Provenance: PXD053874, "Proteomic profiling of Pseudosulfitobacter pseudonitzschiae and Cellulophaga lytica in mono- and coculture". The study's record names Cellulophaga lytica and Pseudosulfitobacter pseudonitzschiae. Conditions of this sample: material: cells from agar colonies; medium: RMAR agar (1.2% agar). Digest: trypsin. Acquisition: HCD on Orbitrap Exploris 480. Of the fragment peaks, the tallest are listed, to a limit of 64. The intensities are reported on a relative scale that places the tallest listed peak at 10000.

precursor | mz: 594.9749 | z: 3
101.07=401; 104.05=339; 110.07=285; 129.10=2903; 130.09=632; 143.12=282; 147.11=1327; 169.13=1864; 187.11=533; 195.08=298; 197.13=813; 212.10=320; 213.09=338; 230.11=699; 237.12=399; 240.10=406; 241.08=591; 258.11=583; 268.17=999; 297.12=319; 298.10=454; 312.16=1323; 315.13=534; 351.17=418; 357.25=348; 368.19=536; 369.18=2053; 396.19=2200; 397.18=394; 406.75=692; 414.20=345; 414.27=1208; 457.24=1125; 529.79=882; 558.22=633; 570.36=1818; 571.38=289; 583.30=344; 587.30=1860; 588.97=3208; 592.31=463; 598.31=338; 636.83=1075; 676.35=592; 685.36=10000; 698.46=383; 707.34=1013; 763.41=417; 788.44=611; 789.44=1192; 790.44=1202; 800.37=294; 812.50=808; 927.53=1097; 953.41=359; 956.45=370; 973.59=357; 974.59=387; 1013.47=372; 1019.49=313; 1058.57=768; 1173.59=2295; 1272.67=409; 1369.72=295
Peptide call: QEGVPVDMDNKGVGPIK (very strong)
Theoretical neutral mass: 1781.8982 Da
Precursor error: +2.6 ppm
Intensity explained: 78%
Bond coverage: 13 of 16
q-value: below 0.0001
Source protein: Cytochrome c class I (Celly_1057, F0RET1)
Observed mass: 1781.903 Da
Peak annotations:
685.36 y13^2
588.97 precursor-H2O^3
129.10 y1-H2O
1173.59 y11
396.19 b4-H2O
169.13 internal VP-CO
587.30 y11^2
570.36 y6
147.11 y1
312.16 internal PVD
414.27 y4
927.53 y9
636.83 y12^2
707.34 b7-H2O
268.17 internal GPI
529.79 y10^2
197.13 internal VP
812.50 y8
1058.57 y10
230.11 a2
406.75 y8^2
558.22 internal PVDMD
130.09 y1-NH3
676.35 y13-H2O^2
241.08 b2-NH3
258.11 b2
315.13 b3
592.31 b6-H2O
298.10 b3-NH3
763.41 y15^2
1272.67 y12
240.10 b2-H2O
101.07 a1
698.46 y7
953.41 b9-H2O
357.25 y3
414.20 b4
104.05 M immonium
297.12 b3-H2O
1369.72 y13